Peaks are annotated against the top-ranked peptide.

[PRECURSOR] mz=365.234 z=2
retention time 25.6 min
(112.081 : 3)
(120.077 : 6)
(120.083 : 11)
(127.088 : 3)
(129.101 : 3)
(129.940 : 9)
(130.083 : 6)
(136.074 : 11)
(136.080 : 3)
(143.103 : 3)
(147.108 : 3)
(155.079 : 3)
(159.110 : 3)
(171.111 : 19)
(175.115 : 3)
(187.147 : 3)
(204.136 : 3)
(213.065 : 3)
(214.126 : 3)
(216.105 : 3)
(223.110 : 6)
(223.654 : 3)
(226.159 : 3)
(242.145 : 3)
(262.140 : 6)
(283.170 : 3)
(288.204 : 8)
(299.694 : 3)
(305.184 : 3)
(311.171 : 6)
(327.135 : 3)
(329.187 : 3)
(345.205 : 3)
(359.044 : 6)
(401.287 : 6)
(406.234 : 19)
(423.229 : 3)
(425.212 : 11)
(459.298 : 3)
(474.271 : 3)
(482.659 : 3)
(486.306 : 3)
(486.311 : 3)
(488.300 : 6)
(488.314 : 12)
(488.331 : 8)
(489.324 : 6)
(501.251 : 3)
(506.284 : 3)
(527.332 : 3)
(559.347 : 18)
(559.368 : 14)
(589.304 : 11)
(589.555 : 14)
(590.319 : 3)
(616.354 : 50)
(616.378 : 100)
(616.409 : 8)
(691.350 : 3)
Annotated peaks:
ion	m/z
b2	171.111
y1	175.115
b3	242.145
y2	288.204
y6-H2O++	299.694
b4-H2O	311.171
b4	329.187
y3	401.287
y4	488.314
y4 M+1	489.324
y5	559.347
y6	616.378
Candidate: LGASLLR, probability 30%; else LGASILR, probability 30%; else IGASLIR, probability 30%

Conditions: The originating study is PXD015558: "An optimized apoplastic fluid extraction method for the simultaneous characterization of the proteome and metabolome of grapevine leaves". Biological source: Vitis vinifera. The study optimises a vacuum-infiltration-centrifugation method to extract apoplastic fluid from grapevine leaves for simultaneous proteome and metabolome profiling. Two cultivars, Trincadeira and Regent, were sampled from clonal plants. Proteins were fractionated by 1D gel and digested in-gel. Experimental condition: material: leaf apoplastic fluid; extract: apoplastic proteins, methanol/ammonium acetate precipitated, in-gel trypsin digest. For digestion, trypsin was used. Mass spectrometer: TripleTOF 6600.